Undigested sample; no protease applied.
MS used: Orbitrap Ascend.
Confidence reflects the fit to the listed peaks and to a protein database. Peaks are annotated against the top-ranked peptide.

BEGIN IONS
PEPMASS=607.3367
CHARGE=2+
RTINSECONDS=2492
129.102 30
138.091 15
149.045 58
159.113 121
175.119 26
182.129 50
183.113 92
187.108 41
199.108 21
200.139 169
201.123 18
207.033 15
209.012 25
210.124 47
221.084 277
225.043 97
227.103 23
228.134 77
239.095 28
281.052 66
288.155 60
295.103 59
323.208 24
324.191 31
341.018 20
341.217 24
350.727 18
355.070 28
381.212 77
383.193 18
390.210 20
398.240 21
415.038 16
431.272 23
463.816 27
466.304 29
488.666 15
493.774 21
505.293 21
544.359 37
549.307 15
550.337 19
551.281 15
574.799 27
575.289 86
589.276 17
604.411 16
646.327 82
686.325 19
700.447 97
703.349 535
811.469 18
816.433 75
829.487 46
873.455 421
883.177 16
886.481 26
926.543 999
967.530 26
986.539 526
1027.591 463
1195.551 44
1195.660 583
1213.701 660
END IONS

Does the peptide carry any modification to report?
No modifications to list.

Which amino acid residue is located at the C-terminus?
R (arginine).

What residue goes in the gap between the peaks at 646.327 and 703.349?
Between the peaks lies a gap of 57.022, matching glycine (G), for which the residue mass is 57.021.

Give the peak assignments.
175.119 [y1 +R] | 390.210 [y3 +QS] | 575.289 [y5 +GQ] | 646.327 [y6 +A] | 703.349 [y7 +G] | 816.433 [y8 +I] | 873.455 [y9 +G] | 986.539 [y10 +I] | 493.774 [y10++] | 228.134 [b2 +QV] | 341.217 [b3 +I] | 398.240 [b4 +G] | 686.325 [y7-NH3] | 210.124 [b2-H2O] | 323.208 [b3-H2O] | 324.191 [b3-NH3] | 381.212 [b4-NH3] | 550.337 [b6-H2O] | 200.139 [a2]

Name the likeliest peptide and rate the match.
QVIGIGAGQQSR
Match confidence: 0.99